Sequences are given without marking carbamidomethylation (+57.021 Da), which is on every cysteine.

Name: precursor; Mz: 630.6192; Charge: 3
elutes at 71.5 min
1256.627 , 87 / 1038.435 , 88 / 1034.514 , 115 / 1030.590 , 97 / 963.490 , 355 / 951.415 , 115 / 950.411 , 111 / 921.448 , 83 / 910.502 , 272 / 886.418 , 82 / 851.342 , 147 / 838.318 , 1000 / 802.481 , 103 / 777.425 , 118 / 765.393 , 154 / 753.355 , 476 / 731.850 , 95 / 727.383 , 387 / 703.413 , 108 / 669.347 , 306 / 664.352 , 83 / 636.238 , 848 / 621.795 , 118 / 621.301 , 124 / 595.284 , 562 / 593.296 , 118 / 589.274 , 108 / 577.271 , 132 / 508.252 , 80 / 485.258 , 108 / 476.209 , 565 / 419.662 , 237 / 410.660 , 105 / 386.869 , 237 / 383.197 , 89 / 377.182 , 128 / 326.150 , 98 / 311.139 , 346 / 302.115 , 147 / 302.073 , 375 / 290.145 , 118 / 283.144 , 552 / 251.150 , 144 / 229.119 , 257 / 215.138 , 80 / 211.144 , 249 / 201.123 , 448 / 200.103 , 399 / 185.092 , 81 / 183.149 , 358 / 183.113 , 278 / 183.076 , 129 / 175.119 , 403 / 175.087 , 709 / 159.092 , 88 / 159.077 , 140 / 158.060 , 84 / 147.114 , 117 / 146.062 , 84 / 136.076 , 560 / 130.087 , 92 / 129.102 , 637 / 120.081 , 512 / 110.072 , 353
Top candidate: HLEAGSLGSSLW[Oxidation]CGEDR (prob. 0.90)
Modifications: oxidation on W12 | Monoisotopic mass: 1888.8374 Da | Bonds covered: 10 of 16 | Precursor neutral mass: 1888.836 Da
Peaks accounted for: 175.119 [y1]; 290.145 [y2]; 476.209 [y4]; 636.238 [y5]; 838.318 [y6]; 419.662 [y6^2+]; 1038.435 [y8]; 251.150 [b2]; 508.252 [b5]; 595.284 [b6]; 765.393 [b8]; 383.197 [b8^2+]; 410.660 [y6-H2O^2+]; 577.271 [b6-H2O]; 921.448 [b10-H2O]; 1034.514 [b11-H2O]; 110.072 [immonium H]; 159.092 [immonium W]

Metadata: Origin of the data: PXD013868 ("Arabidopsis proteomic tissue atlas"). Source organism: Arabidopsis thaliana. Sample details: strain: Columbia-0; genotype: wild type. The digest was prepared with trypsin. Instrument and fragmentation method: Q Exactive HF, HCD.